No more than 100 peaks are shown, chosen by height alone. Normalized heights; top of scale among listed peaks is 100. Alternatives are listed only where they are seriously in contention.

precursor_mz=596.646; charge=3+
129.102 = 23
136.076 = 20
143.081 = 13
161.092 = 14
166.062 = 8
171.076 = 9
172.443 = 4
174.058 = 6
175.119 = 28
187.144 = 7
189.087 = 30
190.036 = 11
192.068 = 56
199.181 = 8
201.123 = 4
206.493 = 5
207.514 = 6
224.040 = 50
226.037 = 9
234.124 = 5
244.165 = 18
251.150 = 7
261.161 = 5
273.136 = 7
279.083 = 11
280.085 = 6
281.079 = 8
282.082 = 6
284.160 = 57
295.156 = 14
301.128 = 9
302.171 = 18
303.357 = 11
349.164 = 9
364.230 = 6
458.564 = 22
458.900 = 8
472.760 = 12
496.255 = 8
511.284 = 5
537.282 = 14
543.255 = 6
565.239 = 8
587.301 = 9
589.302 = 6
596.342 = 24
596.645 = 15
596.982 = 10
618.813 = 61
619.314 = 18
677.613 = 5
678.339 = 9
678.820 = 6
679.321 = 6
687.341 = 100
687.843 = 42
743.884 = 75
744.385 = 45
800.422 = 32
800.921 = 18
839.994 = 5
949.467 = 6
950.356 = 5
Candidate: STIIHYEILEERER
Estimated confidence: high
Other possibilities: none found
Mods: none; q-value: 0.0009; Protein: Protocadherin gamma-C3 (Pcdhgc3, Q91XX1); Location: 30-43; Taxon: Mus musculus; Specificity: one end was not made by the enzyme
Fragment assignments:
136.076 → imm(Y)
161.092 → a2
171.076 → b2-18
175.119 → y1
189.087 → b2
251.150 → int IH
273.136 → int HY-28
284.160 → b3-18
295.156 → y4^2
301.128 → int HY
302.171 → b3
364.230 → int IIH
472.760 → y7^2
496.255 → y11^3
537.282 → y8^2
543.255 → int IHYE
589.302 → y4
596.645 → prec^3
596.982 → prec^3 13C
618.813 → y9^2
619.314 → y9^2 13C
678.339 → y10-18^2
687.341 → y10^2
687.843 → y10^2 13C
743.884 → y11^2
744.385 → y11^2 13C
800.422 → y12^2
800.921 → y12^2 13C

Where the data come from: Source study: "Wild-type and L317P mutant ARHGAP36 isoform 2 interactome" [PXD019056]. This one is from Mus musculus. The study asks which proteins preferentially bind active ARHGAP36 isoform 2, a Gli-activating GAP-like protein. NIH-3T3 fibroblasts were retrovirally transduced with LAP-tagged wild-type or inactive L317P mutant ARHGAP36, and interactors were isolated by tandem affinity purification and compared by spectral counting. The sample: strain: NIH-3T3; material: fibroblast cells; treatment: retroviral transduction of ARHGAP36-LAP; time: 24 hours after transduction; medium: DMEM with 10% calf serum; extract: LAP tandem affinity purification (anti-GFP and S-protein beads), on-bead digest. The protease here was trypsin.